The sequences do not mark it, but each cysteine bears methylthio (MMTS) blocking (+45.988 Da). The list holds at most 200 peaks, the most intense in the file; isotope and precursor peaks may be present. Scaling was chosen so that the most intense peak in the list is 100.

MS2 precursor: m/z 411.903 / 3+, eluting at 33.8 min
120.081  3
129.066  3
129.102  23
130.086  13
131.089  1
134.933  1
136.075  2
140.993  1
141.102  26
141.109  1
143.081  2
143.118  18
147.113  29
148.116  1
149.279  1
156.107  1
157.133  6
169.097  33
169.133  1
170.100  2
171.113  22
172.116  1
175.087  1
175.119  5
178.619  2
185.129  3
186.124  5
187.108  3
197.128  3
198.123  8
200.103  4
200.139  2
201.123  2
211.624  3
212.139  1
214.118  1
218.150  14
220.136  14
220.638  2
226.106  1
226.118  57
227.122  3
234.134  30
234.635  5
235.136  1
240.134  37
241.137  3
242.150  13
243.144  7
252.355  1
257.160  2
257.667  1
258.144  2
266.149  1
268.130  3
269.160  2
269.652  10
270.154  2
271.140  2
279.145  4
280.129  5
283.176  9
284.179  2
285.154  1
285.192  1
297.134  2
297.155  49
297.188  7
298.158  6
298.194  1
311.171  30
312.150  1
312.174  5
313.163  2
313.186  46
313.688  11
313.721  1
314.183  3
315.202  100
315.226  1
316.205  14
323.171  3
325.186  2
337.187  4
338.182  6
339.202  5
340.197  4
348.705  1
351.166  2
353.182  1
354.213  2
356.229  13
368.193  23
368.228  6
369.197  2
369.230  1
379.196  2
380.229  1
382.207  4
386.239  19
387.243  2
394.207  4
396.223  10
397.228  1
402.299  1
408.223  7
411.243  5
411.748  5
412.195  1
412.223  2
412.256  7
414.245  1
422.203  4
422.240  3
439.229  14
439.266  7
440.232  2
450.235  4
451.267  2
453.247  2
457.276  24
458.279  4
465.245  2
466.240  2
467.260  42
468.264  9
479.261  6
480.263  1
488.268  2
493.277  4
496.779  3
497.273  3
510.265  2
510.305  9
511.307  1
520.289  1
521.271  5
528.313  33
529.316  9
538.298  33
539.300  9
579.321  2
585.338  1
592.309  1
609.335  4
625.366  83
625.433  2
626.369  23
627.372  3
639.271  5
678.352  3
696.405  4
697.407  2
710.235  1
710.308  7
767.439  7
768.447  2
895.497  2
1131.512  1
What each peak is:
129.102,y1-H2O
130.086,y1-NH3
131.089,y1-NH3 isotope
141.102,AP-CO internal
143.081,AA internal
143.118,a2
147.113,y1
148.116,y1 isotope
169.097,AP internal
170.100,AP internal isotope
171.113,b2
172.116,b2 isotope
198.123,PQ-CO internal
200.103,QA internal
200.139,y2-H2O
201.123,y2-NH3
214.118,AAA internal
218.150,y2
226.118,PQ internal
227.122,PQ internal isotope
240.134,AAP internal
241.137,AAP internal isotope
242.150,b3
271.140,QAA internal
297.155,APQ internal
298.158,APQ internal isotope
311.171,AAPA internal
312.174,AAPA internal isotope
313.186,y7++
313.688,y7++ isotope
315.202,y3
316.205,y3 isotope
339.202,b4
348.705,y8++
368.193,AAPQ internal
368.228,y4-H2O
369.197,AAPQ internal isotope
369.230,y4-H2O isotope
386.239,y4
387.243,y4 isotope
408.223,PAAAP internal
439.266,a5
450.235,b5-NH3
457.276,y5
458.279,y5 isotope
465.245,PQAAP internal
467.260,b5
468.264,b5 isotope
479.261,PAAAPA internal
480.263,PAAAPA internal isotope
488.268,y11-NH3++
496.779,y11++
510.305,a6
511.307,a6 isotope
520.289,b6-H2O
521.271,b6-NH3
528.313,y6
529.316,y6 isotope
538.298,b6
539.300,b6 isotope
592.309,b7-NH3
609.335,b7
625.366,y7
626.369,y7 isotope
627.372,y7 2nd isotope
696.405,y8
697.407,y8 isotope
767.439,y9
768.447,y9 isotope
895.497,y10
First choice: VAAPQAAPAAAPAK - 99%
Modified residues: none
Elemental formula: C55H92N16O16
Calculated mass: 1232.6877 Da
Intensity explained: 76%
Bond coverage: 12 of 13
Specificity: one end was not made by the enzyme
Stretches of unproven order: V1-A2

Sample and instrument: Organism(s): Marchantia polymorpha. Proteins were cut into peptides with trypsin. MS2 spectra: HCD, acquired on Orbitrap Exploris 480.